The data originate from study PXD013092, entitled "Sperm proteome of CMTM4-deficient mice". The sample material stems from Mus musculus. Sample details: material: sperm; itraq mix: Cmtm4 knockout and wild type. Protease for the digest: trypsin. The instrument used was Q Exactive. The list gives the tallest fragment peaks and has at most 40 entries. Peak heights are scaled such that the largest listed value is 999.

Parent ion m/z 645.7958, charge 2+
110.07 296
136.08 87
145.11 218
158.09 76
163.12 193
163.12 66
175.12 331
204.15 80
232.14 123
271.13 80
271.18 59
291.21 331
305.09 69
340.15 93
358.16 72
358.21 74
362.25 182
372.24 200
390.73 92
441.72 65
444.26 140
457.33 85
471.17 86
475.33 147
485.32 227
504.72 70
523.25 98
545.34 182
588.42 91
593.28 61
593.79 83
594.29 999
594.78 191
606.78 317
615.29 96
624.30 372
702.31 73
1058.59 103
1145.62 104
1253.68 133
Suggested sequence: [iTRAQ4plex]-AVGIWHC[Carbamidomethyl]GSC[Carbamidomethyl]
Chance of being right: 25%
Alternatives: none in contention
Neutral mass: 1289.577 Da
What each peak is:
110.07: H immonium
145.11: cleaved tag
305.09: y(3)-H2O
372.24: b(3)
457.33: a(4)
485.32: b(4)